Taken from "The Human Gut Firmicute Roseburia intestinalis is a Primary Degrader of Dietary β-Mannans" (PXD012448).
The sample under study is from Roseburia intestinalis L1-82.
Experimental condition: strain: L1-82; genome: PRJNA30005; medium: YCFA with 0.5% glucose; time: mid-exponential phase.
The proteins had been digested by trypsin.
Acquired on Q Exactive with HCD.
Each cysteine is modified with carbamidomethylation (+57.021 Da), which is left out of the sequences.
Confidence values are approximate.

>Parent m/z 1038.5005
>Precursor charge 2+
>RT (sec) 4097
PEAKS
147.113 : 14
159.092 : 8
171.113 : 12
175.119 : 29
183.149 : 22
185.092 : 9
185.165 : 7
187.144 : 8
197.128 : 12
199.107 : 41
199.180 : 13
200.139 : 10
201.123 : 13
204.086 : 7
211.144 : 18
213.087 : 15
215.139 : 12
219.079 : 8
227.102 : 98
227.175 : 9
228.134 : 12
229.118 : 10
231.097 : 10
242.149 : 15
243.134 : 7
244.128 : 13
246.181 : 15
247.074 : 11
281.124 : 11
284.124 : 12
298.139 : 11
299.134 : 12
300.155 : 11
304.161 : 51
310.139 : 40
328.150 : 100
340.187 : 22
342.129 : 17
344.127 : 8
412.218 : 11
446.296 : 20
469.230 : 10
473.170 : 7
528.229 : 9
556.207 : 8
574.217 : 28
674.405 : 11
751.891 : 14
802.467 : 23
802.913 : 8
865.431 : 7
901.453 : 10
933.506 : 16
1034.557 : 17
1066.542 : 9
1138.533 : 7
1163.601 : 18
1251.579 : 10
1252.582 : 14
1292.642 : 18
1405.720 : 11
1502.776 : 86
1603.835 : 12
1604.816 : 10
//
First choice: MDPETPLEETMGALDSIVK
Match probability: 99%
Modified residues: none | Elemental formula: C88H146N20O33S2 | Mass error: +3.0 ppm | Matched intensity: 49% | Protein's organism: Roseburia intestinalis
Annotated peaks:
| m/z | ion |
|---|---|
| 147.113 | y1 |
| 246.181 | y2 |
| 446.296 | y4 |
| 674.405 | y6 |
| 802.467 | y8 |
| 933.506 | y9 |
| 1034.557 | y10 |
| 1163.601 | y11 |
| 1292.642 | y12 |
| 1405.720 | y13 |
| 1502.776 | y14 |
| 751.891 | y14++ |
| 1603.835 | y15 |
| 247.074 | b2 |
| 344.127 | b3 |
| 473.170 | b4 |
| 574.217 | b5 |
| 556.207 | b5-H2O |
| 219.079 | a2 |
| 242.149 | internal GAL |
| 300.155 | internal ALD |
| 310.139 | internal PET-H2O |
| 328.150 | internal PET |
| 340.187 | internal PLE |
| 342.129 | internal DPE |
| 469.230 | internal PLEE |